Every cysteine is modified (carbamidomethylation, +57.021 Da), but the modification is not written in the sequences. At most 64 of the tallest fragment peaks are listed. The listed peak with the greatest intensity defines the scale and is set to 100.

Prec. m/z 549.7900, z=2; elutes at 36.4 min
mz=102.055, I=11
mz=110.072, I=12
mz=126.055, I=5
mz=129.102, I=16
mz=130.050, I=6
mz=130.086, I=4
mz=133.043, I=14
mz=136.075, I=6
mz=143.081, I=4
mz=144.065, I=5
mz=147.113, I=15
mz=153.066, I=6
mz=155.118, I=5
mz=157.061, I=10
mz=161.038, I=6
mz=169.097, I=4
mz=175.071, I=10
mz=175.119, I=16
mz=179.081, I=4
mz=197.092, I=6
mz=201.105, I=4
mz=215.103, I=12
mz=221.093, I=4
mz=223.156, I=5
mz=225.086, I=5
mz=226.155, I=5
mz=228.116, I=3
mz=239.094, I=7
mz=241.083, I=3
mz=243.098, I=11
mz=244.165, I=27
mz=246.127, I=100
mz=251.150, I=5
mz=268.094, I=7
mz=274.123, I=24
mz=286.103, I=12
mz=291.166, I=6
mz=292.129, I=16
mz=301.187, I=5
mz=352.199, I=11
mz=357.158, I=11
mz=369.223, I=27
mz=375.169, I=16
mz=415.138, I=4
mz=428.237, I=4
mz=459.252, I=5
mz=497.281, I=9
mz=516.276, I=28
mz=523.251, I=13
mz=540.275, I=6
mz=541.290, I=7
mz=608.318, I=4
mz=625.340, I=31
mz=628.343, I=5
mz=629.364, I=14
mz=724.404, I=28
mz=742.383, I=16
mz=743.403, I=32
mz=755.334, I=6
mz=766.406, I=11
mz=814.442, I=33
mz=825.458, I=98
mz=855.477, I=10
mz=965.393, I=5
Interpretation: CITVQQPPR
Certainty: 99%
Mass error: +0.3 ppm | Explained intensity: 46% | Bond coverage: 6 of 8 | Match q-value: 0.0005 | Residues the ladder does not order: C1-I2
Fragment annotation: a1+ (133.043), y1+ (175.119), a2+ (246.127), b2+ (274.123), y3-NH3+ (352.199), b3-H2O+ (357.158), y3+ (369.223), b3+ (375.169), y4+ (497.281), y5-NH3+ (608.318), y5+ (625.340), y6+ (724.404), y7+ (825.458)

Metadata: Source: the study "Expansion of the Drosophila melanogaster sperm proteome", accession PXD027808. Organism(s): Drosophila melanogaster. Sperm in LDS buffer with reducing agent, 1D SDS-PAGE, in-gel trypsin digestion; nano C18 EASY-spray column, 120 min acetonitrile gradient; Q Exactive, data-dependent Top 20 MS/MS. Recorded for this sample: strain: w1118; material: sperm from seminal vesicles; time: 7 days old; medium: cornmeal medium. Protease used: trypsin. Instrument used: Q Exactive.